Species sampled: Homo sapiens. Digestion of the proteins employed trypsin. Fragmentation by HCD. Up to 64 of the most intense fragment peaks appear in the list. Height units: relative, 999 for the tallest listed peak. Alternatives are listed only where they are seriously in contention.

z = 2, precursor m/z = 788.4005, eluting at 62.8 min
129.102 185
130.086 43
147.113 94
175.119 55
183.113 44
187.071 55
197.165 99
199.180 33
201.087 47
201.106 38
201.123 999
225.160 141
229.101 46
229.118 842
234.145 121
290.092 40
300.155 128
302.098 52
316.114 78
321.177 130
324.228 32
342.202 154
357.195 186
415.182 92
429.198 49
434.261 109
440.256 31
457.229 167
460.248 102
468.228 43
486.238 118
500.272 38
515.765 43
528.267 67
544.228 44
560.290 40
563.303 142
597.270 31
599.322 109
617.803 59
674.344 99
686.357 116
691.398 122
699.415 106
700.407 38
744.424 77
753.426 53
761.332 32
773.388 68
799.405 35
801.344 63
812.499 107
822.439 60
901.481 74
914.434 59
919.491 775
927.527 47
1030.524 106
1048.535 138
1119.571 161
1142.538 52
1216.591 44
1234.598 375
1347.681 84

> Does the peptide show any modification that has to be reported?
No, nothing to report.

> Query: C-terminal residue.
Lysine, symbol K.

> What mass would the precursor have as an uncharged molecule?
Taking the proton mass 1.00728 off the m/z and then multiplying by 2 gives 1574.786 Da.

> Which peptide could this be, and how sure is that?
DLLDAEPMKELSSK
Chance of being right: 99%

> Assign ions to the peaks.
y1-H2O: 129.102
y1-NH3: 130.086
y1: 147.113
internal DA: 187.071
internal AE: 201.087
internal PM-CO: 201.106
a2: 201.123
internal PM: 229.101
b2: 229.118
y2: 234.145
internal LDA: 300.155
internal DAE: 316.114
y3: 321.177
b3: 342.202
internal PMK: 357.195
internal LDAE: 429.198
y4: 434.261
b4: 457.229
y8++: 460.248
internal EPMK: 486.238
a5: 500.272
y9-H2O++: 515.765
b5: 528.267
y10++: 560.290
y5: 563.303
internal PMKEL: 599.322
y11++: 617.803
y12++: 674.344
internal PMKELS: 686.357
y6: 691.398
y7: 822.439
y8-H2O: 901.481
y8: 919.491
y9-H2O: 1030.524
y9: 1048.535
y10: 1119.571
b10: 1142.538
y11-H2O: 1216.591
y11: 1234.598
y12: 1347.681

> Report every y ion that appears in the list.
y1, y2, y3, y4, y5, y6, y7, y8, y9, y10, y11 and y12.

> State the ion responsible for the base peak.
The annotation at m/z 201.123 is a2, which stands for the first 2 residues (DL), charge 1+, minus CO.